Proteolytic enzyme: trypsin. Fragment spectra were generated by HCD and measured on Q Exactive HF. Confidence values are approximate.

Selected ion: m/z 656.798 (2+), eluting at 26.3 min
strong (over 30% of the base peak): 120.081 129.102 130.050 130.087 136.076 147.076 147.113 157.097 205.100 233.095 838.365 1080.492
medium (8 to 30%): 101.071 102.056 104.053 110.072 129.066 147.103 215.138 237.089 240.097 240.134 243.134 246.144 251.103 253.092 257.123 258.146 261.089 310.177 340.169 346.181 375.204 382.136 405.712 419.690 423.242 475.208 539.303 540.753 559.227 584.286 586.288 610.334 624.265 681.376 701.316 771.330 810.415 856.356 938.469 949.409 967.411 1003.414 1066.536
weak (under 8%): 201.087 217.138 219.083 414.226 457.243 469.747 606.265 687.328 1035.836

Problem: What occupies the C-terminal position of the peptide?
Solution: Lysine, K.

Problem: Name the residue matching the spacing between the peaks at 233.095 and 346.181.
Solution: The separation is 113.086, consistent with leucine or isoleucine (L/I) at residue mass 113.084.

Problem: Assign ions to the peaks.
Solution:
205.10  a2
136.08  imm Y
233.10  b2
120.08  imm F
147.11  y1
129.10  y1-H2O
130.09  y1-NH3
1080.49  y8
838.37  y6
310.18  y2
967.41  y7
540.75  y8++
110.07  imm H
586.29  y4
104.05  imm M
419.69  y6++
475.21  y7-H2O++
102.06  imm E
346.18  b3
1003.41  b8
253.09  int. HD
949.41  y7-H2O
243.13  int. LE
215.14  int. LE-CO
701.32  y5
382.14  int. EHD
856.36  b7
457.24  y3
606.27  y9++

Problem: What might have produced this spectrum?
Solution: TMLEHDEFYK (confidence 0.99)

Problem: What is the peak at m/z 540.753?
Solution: The signal at m/z 540.753 corresponds to y8++, namely the last 8 residues (LEHDEFYK), charge 2+.

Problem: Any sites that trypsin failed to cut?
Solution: No missed sites.

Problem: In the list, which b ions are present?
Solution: b2, b3, b7 and b8.